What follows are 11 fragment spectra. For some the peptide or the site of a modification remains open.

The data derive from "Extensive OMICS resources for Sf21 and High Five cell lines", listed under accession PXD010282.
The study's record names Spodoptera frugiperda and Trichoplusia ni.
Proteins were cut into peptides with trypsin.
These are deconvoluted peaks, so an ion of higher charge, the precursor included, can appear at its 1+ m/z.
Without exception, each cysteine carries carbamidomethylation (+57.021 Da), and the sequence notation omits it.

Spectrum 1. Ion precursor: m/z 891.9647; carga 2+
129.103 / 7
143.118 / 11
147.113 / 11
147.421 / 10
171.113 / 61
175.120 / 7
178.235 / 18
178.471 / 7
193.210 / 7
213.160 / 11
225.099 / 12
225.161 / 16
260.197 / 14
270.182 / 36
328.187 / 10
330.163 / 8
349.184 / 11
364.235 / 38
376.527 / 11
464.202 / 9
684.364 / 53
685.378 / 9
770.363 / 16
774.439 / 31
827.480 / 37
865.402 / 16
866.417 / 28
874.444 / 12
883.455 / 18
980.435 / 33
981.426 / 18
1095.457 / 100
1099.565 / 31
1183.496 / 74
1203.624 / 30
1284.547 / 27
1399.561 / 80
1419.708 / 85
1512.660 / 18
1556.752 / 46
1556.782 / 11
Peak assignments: 147.113 y1 +K | 260.197 y2 +I | 774.439 y7 | 1203.624 y11 | 1419.708 y13 +SE | 1556.752 y14 +H | 364.235 b3 +IIH | 129.103 y1-H2O | 770.363 y14-NH3^2 | 883.455 precursor-NH3^2
Sequence: IIHSETVNDGSLEQIK
Assignment confidence: 90%
Alternative assignments: none
Elemental formula: C76H127N21O28; Matched intensity: 27%

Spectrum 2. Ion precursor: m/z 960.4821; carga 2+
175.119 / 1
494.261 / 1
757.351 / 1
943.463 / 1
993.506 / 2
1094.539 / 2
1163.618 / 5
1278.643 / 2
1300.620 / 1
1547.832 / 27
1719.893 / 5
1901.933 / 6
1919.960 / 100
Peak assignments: 175.119 y1 +R | 993.506 y9 | 1163.618 y11 +GL | 1278.643 y12 +D | 1547.832 y14 +LR | 1719.893 y16 +GD | 757.351 b7 | 1300.620 b13 | 1919.960 precursor
Sequence: AEGDLRDGLSASQIFANR
Assignment confidence: 90%
Alternative assignments: none
Elemental formula: C80H130N26O29; Matched intensity: 93%

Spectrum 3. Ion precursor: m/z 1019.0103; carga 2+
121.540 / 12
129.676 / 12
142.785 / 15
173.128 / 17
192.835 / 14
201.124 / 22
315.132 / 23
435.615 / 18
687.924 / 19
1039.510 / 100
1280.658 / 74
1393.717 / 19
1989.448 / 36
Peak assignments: 1039.510 y9 | 1280.658 y11 +LQ | 1393.717 y12 +I | 201.124 b2 +TV | 173.128 a2 | 315.132 internal EGQ
Sequence: TVEGQEILQGNTNTYLEK
Assignment confidence: 60%
Alternative assignments: none

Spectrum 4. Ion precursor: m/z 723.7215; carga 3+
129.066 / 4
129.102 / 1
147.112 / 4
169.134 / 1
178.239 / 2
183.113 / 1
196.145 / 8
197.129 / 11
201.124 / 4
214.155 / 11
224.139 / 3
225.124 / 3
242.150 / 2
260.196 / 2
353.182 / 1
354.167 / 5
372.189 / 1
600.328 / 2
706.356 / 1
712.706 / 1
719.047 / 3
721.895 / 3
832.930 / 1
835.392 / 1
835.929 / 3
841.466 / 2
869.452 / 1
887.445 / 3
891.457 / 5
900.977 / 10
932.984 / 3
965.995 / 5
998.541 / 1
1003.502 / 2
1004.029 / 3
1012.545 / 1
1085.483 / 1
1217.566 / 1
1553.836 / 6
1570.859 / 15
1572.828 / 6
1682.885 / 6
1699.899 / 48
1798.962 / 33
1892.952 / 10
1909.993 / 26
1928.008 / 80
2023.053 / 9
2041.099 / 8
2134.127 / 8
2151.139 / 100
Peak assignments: 147.112 y1 +K | 260.196 y2 +L | 721.895 y11^2 | 1570.859 y12 +Q | 1699.899 y13 +E | 1798.962 y14 +V | 600.328 y14^3 | 1928.008 y15 +E | 2041.099 y16 +I | 242.150 b2 +QI | 1909.993 b15 | 2023.053 b16 +L | 129.102 y1-H2O | 1553.836 y12-NH3 | 1682.885 y13-NH3 | 1012.545 y16-NH3^2 | 224.139 b2-H2O | 225.124 b2-NH3 | 353.182 b3-H2O | 354.167 b3-NH3 | 1892.952 b15-NH3 | 1003.502 b16-NH3^2 | 214.155 a2
Sequence: QIEVEQQEILRREEELK
Assignment confidence: 99%
Alternative assignments: none
Elemental formula: C92H157N27O33; Matched intensity: 59%

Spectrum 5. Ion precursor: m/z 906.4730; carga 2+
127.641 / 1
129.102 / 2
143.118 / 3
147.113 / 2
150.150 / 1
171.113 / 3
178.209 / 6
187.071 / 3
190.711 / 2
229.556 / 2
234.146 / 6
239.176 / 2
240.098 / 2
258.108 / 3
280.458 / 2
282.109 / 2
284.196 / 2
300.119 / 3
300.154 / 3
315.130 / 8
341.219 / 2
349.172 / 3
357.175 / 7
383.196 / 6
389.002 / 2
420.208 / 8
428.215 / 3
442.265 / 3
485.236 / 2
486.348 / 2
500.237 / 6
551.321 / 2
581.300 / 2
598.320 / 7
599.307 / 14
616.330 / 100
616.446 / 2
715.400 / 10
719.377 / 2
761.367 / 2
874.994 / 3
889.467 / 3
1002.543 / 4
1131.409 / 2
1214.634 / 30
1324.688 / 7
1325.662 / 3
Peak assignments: 147.113 y1 +K | 234.146 y2 +S | 349.172 y3 +D | 420.208 y4 +A | 616.330 y6 +PV | 715.400 y7 +V | 1002.543 y10 +SSL | 1214.634 y12 +PD | 171.113 b2 +GL | 284.196 b3 +I | 341.219 b4 +G | 598.320 b6 +EQ | 129.102 y1-H2O | 599.307 y6-NH3 | 1324.688 y13-H2O | 1325.662 y13-NH3 | 581.300 b6-NH3 | 143.118 a2 | 187.071 internal GE | 240.098 internal EQ-H2O | 258.108 internal EQ | 282.109 internal PDS-H2O | 300.119 internal PDS | 300.154 internal IGE | 315.130 internal GEQ | 383.196 internal PVAD | 428.215 internal IGEQ | 500.237 internal PDSSL
Sequence: GLIGEQPDSSLVPVADSK
Assignment confidence: 99%
Alternative assignments: none
Elemental formula: C78H130N20O29; Matched intensity: 84%

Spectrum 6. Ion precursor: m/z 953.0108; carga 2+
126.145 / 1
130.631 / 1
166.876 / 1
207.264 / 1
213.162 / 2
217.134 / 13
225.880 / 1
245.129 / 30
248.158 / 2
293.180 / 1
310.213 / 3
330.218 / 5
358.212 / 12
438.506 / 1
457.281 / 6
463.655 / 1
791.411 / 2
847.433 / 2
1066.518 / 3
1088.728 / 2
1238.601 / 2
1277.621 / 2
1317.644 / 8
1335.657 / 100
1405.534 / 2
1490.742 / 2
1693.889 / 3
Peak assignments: 248.158 y2 +TK | 791.411 y7 | 1066.518 y10 +STS | 1238.601 y12 +TA | 1335.657 y13 +P | 213.162 b2 +VL | 310.213 b3 +P | 457.281 b4 +F | 1317.644 y13-H2O | 217.134 internal PF-CO | 245.129 internal PF | 358.212 internal LPF
Sequence: VLPFIPTASTSHTGFTTK
Assignment confidence: 90%
Alternative assignments: none
Elemental formula: C88H137N21O26; Matched intensity: 87%

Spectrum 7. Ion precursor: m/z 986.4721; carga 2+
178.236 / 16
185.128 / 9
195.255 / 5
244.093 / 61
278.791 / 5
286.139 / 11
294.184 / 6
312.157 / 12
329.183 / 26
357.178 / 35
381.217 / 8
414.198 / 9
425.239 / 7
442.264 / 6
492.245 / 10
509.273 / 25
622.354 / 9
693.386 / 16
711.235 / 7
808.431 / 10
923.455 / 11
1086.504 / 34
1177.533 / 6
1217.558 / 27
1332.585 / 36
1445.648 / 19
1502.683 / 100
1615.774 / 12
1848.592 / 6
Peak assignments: 294.184 y2 +FK | 381.217 y3 +S | 509.273 y4 +Q | 622.354 y5 +I | 693.386 y6 +A | 808.431 y7 +D | 923.455 y8 +D | 1086.504 y9 +Y | 1217.558 y10 +M | 1332.585 y11 +D | 1445.648 y12 +L | 1502.683 y13 +G | 1615.774 y14 +L | 244.093 b3 +GDA | 357.178 b4 +L | 492.245 y4-NH3 | 329.183 a4 | 185.128 internal AL | 286.139 internal GLD
Sequence: GDALLGLDMYDDAIQSFK
Assignment confidence: 99%
Alternative assignments: none
Elemental formula: C87H134N20O30S; Matched intensity: 85%

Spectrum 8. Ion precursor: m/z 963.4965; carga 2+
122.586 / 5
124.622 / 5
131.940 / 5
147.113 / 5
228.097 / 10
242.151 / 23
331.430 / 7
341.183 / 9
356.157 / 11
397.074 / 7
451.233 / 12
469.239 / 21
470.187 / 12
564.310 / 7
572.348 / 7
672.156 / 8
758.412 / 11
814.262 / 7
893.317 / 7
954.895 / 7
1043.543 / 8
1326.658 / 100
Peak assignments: 147.113 y1 +K | 758.412 y6 | 1043.543 y9 +GEV | 1326.658 y12 +PAD | 242.151 b2 +IQ | 469.239 b5-H2O | 470.187 internal PADGE
Sequence: IQGSTIPADGEVFSYTLK
Assignment confidence: 90%
Alternative assignments: none
Elemental formula: C87H136N20O29; Matched intensity: 61%

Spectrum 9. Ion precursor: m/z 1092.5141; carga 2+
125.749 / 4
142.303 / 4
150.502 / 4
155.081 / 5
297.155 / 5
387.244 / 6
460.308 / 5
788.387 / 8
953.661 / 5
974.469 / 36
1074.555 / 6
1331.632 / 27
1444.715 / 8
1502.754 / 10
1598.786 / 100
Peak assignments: 788.387 y6 | 974.469 y7 +W | 1331.632 y10 +EEV | 1444.715 y11 +L | 1598.786 y13 +PG | 155.081 internal PG
Sequence: GDGIENPGLEEVWNQEIER
Assignment confidence: 90%
Alternative assignments: none
Elemental formula: C93H142N26O35; Matched intensity: 79%

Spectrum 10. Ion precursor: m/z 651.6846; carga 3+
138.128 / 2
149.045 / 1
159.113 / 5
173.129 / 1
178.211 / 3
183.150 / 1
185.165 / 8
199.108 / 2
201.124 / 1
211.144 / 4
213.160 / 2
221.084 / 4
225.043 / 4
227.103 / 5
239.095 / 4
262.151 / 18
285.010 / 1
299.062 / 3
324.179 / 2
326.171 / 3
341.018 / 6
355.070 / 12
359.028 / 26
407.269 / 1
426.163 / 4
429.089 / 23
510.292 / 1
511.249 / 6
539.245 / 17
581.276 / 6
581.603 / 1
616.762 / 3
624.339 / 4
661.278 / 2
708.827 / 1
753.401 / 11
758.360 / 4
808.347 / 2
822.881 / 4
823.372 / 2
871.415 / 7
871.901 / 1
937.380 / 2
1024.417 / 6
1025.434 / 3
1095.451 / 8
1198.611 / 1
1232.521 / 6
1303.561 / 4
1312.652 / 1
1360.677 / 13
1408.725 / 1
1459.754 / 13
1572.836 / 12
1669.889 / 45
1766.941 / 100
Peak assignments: 262.151 y2 +SR | 1360.677 y12 | 1459.754 y13 +V | 1572.836 y14 +L | 1669.889 y15 +P | 1766.941 y16 +P | 159.113 a2 | 173.129 internal SL-CO | 183.150 internal PL-CO | 185.165 internal LV-CO | 201.124 internal SL | 211.144 internal PL | 213.160 internal LV | 407.269 internal VPPL
Sequence: SVPPLVASLQAVREEDSR
Assignment confidence: 90%
Alternative assignments: none
Elemental formula: C83H141N25O29; Matched intensity: 52%

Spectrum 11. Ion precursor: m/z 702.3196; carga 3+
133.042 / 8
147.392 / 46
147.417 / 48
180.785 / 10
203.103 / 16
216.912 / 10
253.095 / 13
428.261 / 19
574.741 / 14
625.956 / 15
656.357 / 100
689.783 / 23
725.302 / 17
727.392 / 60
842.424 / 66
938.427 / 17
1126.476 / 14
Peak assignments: 428.261 y4 | 656.357 y6 +PM | 727.392 y7 +A | 842.424 y8 +D | 1126.476 b9 | 689.783 b11^2 +HD | 725.302 b12^2 +A | 203.103 a2 | 253.095 internal HD | 133.042 immonium C(cam)
Sequence: TECLNHHYAHDAPMPVGR
Assignment confidence: 90%
Alternative assignments: none
Elemental formula: C89H133N29O27S2; Matched intensity: 68%